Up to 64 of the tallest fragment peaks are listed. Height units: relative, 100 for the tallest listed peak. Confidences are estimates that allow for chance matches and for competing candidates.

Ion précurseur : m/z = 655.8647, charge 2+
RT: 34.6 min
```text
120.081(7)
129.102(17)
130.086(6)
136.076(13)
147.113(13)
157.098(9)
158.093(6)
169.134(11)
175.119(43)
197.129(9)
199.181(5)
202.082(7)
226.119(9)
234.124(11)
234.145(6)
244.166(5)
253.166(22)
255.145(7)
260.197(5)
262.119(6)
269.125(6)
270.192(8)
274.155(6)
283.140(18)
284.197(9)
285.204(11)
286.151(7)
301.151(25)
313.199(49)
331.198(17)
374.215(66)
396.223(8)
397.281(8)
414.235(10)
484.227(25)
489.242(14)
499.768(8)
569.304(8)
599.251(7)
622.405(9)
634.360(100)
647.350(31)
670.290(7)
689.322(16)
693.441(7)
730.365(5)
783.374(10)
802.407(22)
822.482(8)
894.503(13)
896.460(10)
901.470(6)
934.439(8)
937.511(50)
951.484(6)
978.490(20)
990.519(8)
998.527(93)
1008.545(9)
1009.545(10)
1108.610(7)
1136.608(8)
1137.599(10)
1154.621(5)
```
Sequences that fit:
1. [Carbamyl]-LRPVLAEDAQR | 0.99
Molecular formula: C55H95N19O18
Calculated mass: 1309.7102 Da
Source protein: Integrin alpha-M (ITGAM, P11215)
Ion assignments: 129.10 [a(1)]; 157.10 [b(1)]; 158.09 [y(1)-NH3]; 169.13 [int PV-CO]; 175.12 [y(1)]; 197.13 [int PV]; 284.20 [int VLA]; 285.20 [a(2)]; 286.15 [y(2)-NH3]; 313.20 [b(2)]; 374.22 [y(3)]; 489.24 [y(4)]; 499.77 [y(9)++]; 569.30 [y(10)-NH3++]; 622.41 [b(5)]; 647.35 [precursor-NH3++]; 689.32 [y(6)]; 693.44 [b(6)]; 802.41 [y(7)]; 822.48 [b(7)]; 901.47 [y(8)]; 937.51 [b(8)]; 998.53 [y(9)]; 1008.55 [b(9)]; 1009.55 [b(9) M+1]; 1108.61 [a(10)]; 1136.61 [b(10)]; 1137.60 [y(10)-NH3]; 1154.62 [y(10)]

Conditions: The biological source of the sample is Homo sapiens. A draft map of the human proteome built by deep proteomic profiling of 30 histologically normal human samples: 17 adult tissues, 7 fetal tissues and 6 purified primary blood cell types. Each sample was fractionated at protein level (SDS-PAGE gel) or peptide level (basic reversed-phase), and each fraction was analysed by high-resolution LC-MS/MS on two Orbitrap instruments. Recorded for this sample: clinical group: histologically normal; time: adult; material: monocytes; extract: basic reversed-phase peptide fractionation; method: basic reversed-phase fractionation, LTQ Orbitrap Elite; fraction: 05. The technique used to fragment the peptides was HCD.